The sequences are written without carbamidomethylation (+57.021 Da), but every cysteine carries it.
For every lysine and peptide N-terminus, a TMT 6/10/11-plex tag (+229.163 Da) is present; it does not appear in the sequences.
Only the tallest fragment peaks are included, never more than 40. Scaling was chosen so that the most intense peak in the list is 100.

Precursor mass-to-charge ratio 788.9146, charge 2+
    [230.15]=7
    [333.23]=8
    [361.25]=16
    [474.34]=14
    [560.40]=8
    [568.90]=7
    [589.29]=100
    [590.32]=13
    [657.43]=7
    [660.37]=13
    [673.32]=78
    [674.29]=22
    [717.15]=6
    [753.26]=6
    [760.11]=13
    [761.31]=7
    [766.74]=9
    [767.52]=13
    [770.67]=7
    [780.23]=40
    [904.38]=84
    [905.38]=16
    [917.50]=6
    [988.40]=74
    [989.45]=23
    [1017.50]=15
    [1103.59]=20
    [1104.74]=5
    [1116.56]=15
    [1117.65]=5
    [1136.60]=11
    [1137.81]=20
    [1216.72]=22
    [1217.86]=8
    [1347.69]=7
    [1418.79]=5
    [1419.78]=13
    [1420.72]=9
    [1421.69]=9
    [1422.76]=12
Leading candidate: MLDAEDIVNTAR
Confidence in the match: firm, 99%
Molecular formula: C63[13C]4H114N17[15N]O23S; Calculated mass: 1575.8129 Da; Mass error: +1.1 ppm; Cleavages seen: 7 of 11; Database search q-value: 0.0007; Protein match: Alpha-actinin-4 (ACTN4, O43707); Taxon: Homo sapiens; Order not shown by the fragments: E5-D6, N9-R12
Labelled peaks: 589.29 b3, 904.38 b6, 673.32 y6, 988.40 y9, 780.23 p-H2O^2, 989.45 y9 iso1, 1216.72 y11, 674.29 y6 iso1, 1103.59 y10, 905.38 b6 iso1, 361.25 b1, 1017.50 b7, 1116.56 b8, 474.34 b2, 590.32 b3 iso1, 660.37 b4, 560.40 y5, 333.23 a1, 1217.86 y11 iso1, 917.50 y8, 1104.74 y10 iso1, 1117.65 b8 iso1

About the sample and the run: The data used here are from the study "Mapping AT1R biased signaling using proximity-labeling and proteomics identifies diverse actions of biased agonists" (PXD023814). Sample organism: Homo sapiens. Sample conditions: material: cells (streptavidin-enriched proximity-labeled proteins); genotype: doxycycline-inducible AT1R-APEX overexpression; extract: biotin-streptavidin enrichment; method: TMT multiplexed labeling, Orbitrap. Proteolytic enzyme: trypsin. Dissociation method: CID. The fragment scans are low resolution (about ±0.5 m/z).